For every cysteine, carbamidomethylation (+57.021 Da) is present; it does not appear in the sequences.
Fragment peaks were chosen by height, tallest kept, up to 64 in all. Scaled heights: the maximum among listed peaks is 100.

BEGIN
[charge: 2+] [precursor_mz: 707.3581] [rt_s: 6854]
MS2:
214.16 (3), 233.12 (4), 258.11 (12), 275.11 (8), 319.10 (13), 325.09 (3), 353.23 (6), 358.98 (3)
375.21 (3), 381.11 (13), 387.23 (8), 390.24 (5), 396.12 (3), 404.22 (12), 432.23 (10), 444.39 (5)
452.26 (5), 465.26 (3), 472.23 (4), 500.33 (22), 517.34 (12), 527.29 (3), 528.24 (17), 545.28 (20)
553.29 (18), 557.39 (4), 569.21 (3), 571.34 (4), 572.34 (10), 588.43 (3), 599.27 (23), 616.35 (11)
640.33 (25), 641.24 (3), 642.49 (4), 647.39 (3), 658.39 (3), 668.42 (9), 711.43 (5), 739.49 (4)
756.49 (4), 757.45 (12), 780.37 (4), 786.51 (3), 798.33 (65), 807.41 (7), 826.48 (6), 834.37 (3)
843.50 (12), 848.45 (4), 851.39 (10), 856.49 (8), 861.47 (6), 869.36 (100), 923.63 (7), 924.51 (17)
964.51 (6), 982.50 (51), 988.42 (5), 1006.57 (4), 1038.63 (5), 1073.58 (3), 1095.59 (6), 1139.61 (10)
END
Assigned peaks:
y(2)-NH3 258.11
y(2) 275.11
b(3) 319.10
y(3) 390.24
a(4) 404.22
b(4) 432.23
a(5) 517.34
b(5)-H2O 527.29
b(5)-NH3 528.24
b(5) 545.28
y(4) 553.29
b(6)-NH3 599.27
b(6) 616.35
y(5) 640.33
y(5) isotope 641.24
y(6) 711.43
b(8)-H2O 756.49
b(8)-NH3 757.45
y(7)-H2O 780.37
y(7) 798.33
b(9)-H2O 843.50
y(8)-H2O 851.39
b(9) 861.47
y(8) 869.36
y(9)-H2O 964.51
y(9) 982.50
b(10)-H2O 1006.57
y(10) 1095.59
b(11) 1139.61
Best hit: FGNLLASASYDQK
P(correct): 99%
Modifications: none
Explained intensity: 71%
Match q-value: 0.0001

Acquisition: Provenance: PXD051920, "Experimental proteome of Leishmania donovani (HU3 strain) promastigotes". Species: Leishmania donovani. Deep proteome profiling of Leishmania donovani HU3 promastigotes used for proteogenomic re-annotation of the genome, including new protein-coding genes, N-terminal extensions and post-translational modifications. A single cultured sample was digested by different procedures (S-Trap or in-gel, trypsin or chymotrypsin) and analysed by LC-MS/MS; there are no experimental groups. Digest: trypsin. Instrument for these spectra: LTQ Orbitrap Velos. Fragment m/z values are accurate only to about 0.5.